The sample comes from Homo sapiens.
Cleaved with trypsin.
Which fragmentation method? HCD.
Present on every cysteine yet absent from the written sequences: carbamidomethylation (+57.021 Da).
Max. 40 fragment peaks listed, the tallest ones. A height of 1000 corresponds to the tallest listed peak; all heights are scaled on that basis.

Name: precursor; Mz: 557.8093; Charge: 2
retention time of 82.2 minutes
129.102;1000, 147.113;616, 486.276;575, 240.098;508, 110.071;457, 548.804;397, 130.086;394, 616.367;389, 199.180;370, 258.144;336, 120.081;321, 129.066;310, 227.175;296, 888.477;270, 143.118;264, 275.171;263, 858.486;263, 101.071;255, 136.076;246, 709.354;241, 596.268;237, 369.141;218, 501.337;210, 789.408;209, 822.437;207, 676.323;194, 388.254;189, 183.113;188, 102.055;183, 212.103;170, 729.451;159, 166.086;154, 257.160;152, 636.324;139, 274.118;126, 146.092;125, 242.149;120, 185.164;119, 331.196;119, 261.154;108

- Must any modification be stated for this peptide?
  Modifications to report: none.

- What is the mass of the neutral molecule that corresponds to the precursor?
  1113.604 Da, found by subtracting 1.00728 from the m/z and multiplying the difference by 2.

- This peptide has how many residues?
  It has 9 residues.

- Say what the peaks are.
  y1 = 147.11, y2 = 275.17, y3 = 388.25, y4 = 501.34, y5 = 616.37, y6 = 729.45, y7 = 858.49, y1-H2O = 129.10, y1-NH3 = 130.09, y2-H2O = 257.16, y2-NH3 = 258.14, b2-NH3 = 240.10, b3-NH3 = 369.14, b5-H2O = 596.27, b6-H2O = 709.35, b7-H2O = 822.44, a1 = 101.07, precursor-H2O++ = 548.80, internal-LL-CO = 199.18, internal-LL = 227.18, internal-LQ = 242.15, immonium E = 102.06

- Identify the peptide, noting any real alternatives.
  QQEIDLLQK (almost certain)

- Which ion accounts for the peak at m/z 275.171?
  That's y2 at m/z 275.171, in other words the last 2 residues (QK), charge 1+.

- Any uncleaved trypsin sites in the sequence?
  No site was missed.